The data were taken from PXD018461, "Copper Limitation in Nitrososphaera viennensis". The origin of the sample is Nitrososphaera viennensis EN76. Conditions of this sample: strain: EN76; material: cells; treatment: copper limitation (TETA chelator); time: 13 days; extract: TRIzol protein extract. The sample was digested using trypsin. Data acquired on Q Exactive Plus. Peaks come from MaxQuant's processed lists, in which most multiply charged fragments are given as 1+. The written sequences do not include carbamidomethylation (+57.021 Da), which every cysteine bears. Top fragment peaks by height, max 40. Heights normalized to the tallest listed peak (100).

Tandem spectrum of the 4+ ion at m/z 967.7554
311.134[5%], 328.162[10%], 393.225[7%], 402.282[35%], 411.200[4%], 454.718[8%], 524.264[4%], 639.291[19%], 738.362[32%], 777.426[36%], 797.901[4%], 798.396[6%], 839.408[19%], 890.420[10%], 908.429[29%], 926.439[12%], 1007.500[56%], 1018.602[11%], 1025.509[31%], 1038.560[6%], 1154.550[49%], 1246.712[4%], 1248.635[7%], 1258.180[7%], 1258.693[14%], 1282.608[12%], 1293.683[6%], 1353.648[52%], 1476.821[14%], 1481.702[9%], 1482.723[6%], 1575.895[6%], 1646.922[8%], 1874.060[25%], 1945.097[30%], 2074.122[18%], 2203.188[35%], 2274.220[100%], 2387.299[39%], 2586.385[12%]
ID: HGVVMDVTSVEQAQIAEEAGAVAVMVLDKLPYDVRK
Assignment confidence: high
PTMs: none
Calculated monoisotopic mass: 3866.9910 Da
Mass error: +0.4 ppm
Intensity explained: 93%
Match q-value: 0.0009
Taxon: Nitrososphaera viennensis
Neutral mass: 3866.992 Da
Peaks accounted for: int. QAQ = 328.162; b4 = 393.225; y3 = 402.282; b8-H2O++ = 411.200; b9-H2O++ = 454.718; b5 = 524.264; b6 = 639.291; b7 = 738.362; y6 = 777.426; b15++ = 797.901; b15++ isotope = 798.396; b8 = 839.408; b9-H2O = 908.429; b9 = 926.439; b10-H2O = 1007.500; y8 = 1018.602; b10 = 1025.509; b11 = 1154.550; y10 = 1246.712; y23++ = 1258.180; b12 = 1282.608; b13 = 1353.648; y12 = 1476.821; b14 = 1481.702; y13 = 1575.895; y14 = 1646.922; y17 = 1874.060; y18 = 1945.097; y19 = 2074.122; y20 = 2203.188; y21 = 2274.220; y22 = 2387.299; y24 = 2586.385